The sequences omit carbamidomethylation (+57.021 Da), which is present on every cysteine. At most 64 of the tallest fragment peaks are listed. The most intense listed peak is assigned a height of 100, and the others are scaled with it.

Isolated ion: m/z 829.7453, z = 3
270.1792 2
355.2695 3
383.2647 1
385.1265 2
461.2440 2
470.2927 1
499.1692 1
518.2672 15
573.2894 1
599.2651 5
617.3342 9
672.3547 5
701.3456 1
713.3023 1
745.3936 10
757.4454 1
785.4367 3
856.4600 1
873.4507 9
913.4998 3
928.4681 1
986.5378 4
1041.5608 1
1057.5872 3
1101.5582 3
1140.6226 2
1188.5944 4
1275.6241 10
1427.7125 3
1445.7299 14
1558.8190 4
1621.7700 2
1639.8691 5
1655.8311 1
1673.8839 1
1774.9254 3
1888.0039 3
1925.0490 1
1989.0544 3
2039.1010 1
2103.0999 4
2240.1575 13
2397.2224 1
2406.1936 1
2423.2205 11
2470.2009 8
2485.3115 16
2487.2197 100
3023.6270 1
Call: SCHNTLTNIAM(ox)RPGLEGYALPR (probable, 90%)
Error: -0.7 ppm | Backbone bonds with an ion: 6 of 21 | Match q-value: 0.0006 | Protein: DNA replication licensing factor MCM5 (Mcm5, P49718) | Neutral mass: 2486.214 Da
Identified fragments: precursor at 2487.2197, y20 at 2240.1575, y19 at 2103.0999, y18 at 1989.0544, y16 at 1774.9254, y17 at 1888.0039, b3 at 385.1265, b4 at 499.1692, y15 at 1673.8839, y19-CH4SO at 2039.1010, b6 at 713.3023, y18-CH4SO at 1925.0490

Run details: The sample derives from Mus musculus. Recorded for this sample: treatment: proximity-dependent biotinylation of Lima1 interactors; extract: anti-biotin antibody enrichment of biotinylated peptides. Digestion enzyme: trypsin. Instrument for these spectra: timsTOF Pro. These are deconvoluted peaks, so an ion of higher charge, the precursor included, can appear at its 1+ m/z.